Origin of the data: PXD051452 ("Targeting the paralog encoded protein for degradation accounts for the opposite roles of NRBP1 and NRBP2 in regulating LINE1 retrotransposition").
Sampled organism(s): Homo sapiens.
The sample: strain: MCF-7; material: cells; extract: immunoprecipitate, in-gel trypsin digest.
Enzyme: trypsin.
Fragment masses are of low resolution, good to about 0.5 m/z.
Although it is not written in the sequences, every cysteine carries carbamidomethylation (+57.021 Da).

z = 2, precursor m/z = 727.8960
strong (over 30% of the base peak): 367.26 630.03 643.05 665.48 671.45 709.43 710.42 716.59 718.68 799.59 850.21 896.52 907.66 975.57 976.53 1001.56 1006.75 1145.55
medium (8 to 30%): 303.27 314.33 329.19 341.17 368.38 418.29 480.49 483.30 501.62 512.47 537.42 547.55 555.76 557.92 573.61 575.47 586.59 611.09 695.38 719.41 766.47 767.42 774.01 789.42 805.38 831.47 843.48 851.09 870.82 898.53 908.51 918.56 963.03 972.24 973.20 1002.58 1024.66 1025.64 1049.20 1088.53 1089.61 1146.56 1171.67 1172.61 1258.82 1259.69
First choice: [Delta:H(2)C(2)]-AVIGIGIEEEDRK
Reliability: good, 85%
Other possibilities: n/a
PTMs: an acetaldehyde adduct on the N-terminus
Precursor error: -0.1 ppm
Backbone bonds with an ion: 8 of 12
Protein match: Pre-mRNA-processing factor 6 (PRPF6, O94906)
Species: Homo sapiens
Neutral mass: 1453.777 Da
Residues whose order the peaks leave open: A1-V2, R12-K13
Fragment matches: 975.57 y8, 630.03 y11++, 367.26 b4, 718.68 p-H2O++, 976.53 y8 iso1, 1145.55 y10, 805.38 y6, 537.42 b6, 1258.82 y11, 418.29 y3, 1146.56 y10 iso1, 303.27 y2, 573.61 y10++, 918.56 y7, 1088.53 y9, 1089.61 y9 iso1, 480.49 b5, 1259.69 y11 iso1, 368.38 b4 iso1